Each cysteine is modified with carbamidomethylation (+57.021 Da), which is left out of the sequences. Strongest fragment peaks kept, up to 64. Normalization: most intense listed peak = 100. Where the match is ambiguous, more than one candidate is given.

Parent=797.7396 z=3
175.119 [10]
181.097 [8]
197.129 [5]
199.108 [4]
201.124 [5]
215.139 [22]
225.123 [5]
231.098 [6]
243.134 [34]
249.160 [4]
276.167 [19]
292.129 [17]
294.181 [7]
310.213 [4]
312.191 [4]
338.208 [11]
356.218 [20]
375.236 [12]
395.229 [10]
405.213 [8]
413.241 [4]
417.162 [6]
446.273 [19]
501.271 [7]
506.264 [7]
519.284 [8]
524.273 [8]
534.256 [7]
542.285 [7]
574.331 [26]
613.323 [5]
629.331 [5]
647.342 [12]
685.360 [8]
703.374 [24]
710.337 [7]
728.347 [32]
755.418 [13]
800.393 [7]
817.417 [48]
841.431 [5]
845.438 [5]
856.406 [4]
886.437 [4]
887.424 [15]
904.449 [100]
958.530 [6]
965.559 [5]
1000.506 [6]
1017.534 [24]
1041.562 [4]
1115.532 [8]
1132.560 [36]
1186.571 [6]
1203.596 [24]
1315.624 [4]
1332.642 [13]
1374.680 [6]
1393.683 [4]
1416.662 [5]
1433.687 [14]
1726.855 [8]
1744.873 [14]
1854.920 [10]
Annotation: 175.119 y(1) | 276.167 y(2) | 375.236 y(3) | 446.273 y(4) | 574.331 y(5) | 703.374 y(6) | 817.417 y(7) | 904.449 y(8) | 1017.534 y(9) | 1132.560 y(10) | 1203.596 y(11) | 1332.642 y(12) | 1433.687 y(13) | 1744.873 y(16) | 243.134 b(2) | 356.218 b(3) | 519.284 b(4) | 647.342 b(5) | 845.438 b(7) | 958.530 b(8) | 1374.680 b(12) | 685.360 y(6)-H2O | 800.393 y(7)-NH3 | 886.437 y(8)-H2O | 887.424 y(8)-NH3 | 1000.506 y(9)-NH3 | 1115.532 y(10)-NH3 | 1186.571 y(11)-NH3 | 1315.624 y(12)-NH3 | 1416.662 y(13)-NH3 | 1726.855 y(16)-H2O | 1854.920 y(17)-H2O | 225.123 b(2)-H2O | 338.208 b(3)-H2O | 501.271 b(4)-H2O | 629.331 b(5)-H2O | 1041.562 b(9)-H2O | 215.139 a(2) | 181.097 internal PT-H2O | 199.108 internal PT | 201.124 internal LS | 231.098 internal TE | 292.129 internal YQ | 294.181 internal PTL-H2O | 312.191 internal PTL | 405.213 internal IYQ | 413.241 internal PTLT | 417.162 internal TEAD | 542.285 internal PTLTE | 613.323 internal PTLTEA
Candidate: ELIYQPTLTEADLSNEQAVTR
Confidence in the match: 0.99
Close rivals: nothing close
Modified residues: none
Theoretical neutral mass: 2390.1965 Da
Precursor error: +0.2 ppm
Matched intensity: 86%
Observed mass: 2390.197 Da
Order not shown by the fragments: E1-L2, P6-T7

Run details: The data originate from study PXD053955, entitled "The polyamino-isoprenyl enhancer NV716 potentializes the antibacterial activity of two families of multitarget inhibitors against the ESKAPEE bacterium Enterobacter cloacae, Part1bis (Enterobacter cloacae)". Derived from Enterobacter cloacae. Experimental condition: strain: ATCC 23355; material: cell lysate; extract: streptavidin enrichment of click-labelled proteins. enzyme=trypsin. Source instrument: Q Exactive Plus. Charge deconvolution was applied to those fragments whose charge was readable.